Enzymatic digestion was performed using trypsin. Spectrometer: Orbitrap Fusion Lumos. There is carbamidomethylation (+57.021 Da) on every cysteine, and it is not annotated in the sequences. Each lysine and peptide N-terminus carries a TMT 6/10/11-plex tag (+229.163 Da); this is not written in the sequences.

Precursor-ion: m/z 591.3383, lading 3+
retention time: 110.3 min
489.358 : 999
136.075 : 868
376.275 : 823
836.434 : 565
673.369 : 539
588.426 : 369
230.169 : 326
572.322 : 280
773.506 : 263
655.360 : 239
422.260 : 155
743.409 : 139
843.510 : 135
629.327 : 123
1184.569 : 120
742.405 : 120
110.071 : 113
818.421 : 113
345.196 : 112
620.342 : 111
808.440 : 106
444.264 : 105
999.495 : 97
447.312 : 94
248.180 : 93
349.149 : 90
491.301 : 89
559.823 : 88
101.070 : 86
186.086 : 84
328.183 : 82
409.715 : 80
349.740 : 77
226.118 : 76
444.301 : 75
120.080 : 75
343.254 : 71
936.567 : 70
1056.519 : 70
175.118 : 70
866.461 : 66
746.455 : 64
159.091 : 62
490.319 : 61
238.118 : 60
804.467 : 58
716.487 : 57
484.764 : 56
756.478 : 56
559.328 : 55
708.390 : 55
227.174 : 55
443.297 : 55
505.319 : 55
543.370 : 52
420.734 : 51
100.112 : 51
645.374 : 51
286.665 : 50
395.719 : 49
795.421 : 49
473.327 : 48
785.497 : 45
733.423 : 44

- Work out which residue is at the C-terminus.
  K = lysine.

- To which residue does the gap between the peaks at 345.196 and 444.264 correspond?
  A residue mass of 99.068, that of valine (V), matches the observed gap of 99.068.

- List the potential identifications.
  1. DVQTYYGQVLK - high

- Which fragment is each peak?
  376.275 -> y1 | 489.358 -> y2 | 588.426 -> y3 | 716.487 -> y4 | 773.506 -> y5 | 936.567 -> y6 | 345.196 -> b1 | 444.264 -> b2 | 572.322 -> b3 | 673.369 -> b4 | 836.434 -> b5 | 999.495 -> b6 | 1056.519 -> b7 | 1184.569 -> b8 | 756.478 -> y5-NH3 | 655.360 -> b4-H2O | 818.421 -> b5-H2O | 645.374 -> a4 | 808.440 -> a5 | 186.086 -> int GQ | 349.149 -> int YGQ | 101.070 -> immonium Q | 136.075 -> immonium Y | 230.169 -> cleaved tag

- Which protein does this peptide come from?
  Arsenite methyltransferase (AS3MT, A0ABI7W0I4), residues 12 to 22.

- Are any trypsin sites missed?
  None.

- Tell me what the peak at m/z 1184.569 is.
  Ion b8 is the peak at m/z 1184.569: the first 8 residues (DVQTYYGQ), charge 1+.

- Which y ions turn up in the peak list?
  y1, y2, y3, y4, y5 and y6.